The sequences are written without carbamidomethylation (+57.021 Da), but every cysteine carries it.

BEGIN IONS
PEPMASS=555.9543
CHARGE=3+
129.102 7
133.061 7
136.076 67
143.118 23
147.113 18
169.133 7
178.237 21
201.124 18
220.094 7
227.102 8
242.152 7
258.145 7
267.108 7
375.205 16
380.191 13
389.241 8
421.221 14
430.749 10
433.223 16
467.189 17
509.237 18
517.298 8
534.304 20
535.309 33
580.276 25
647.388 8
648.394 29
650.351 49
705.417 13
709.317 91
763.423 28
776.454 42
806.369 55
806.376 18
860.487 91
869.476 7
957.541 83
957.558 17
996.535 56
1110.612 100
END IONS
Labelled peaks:
- 147.11: y1
- 389.24: y3
- 650.35: y5
- 860.49: y7
- 430.75: y7²⁺
- 957.54: y8
- 380.19: b3
- 509.24: b4
- 580.28: b5
- 709.32: b6
- 806.37: b7
- 129.10: y1-H2O
- 258.15: y2-H2O
- 227.10: internal-EP
- 267.11: internal-EH
- 375.21: internal-INF
- 467.19: internal-EHEA
Peptide: LEHEAEPPINFLEK
Conf.: 0.99
Mods: none | Elemental formula: C76H116N18O24 | Monoisotopic mass: 1664.8410 Da | Mass error: +0.1 ppm | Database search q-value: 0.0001 | Residues the ladder does not order: L1-H3, P8-I9, N10-F11, L12-E13

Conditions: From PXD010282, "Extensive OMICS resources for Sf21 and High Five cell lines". Organisms in this study: Spodoptera frugiperda and Trichoplusia ni. The enzyme used for digestion was trypsin. The peak lists were processed by MaxQuant, which moves fragments of known charge to their 1+ m/z.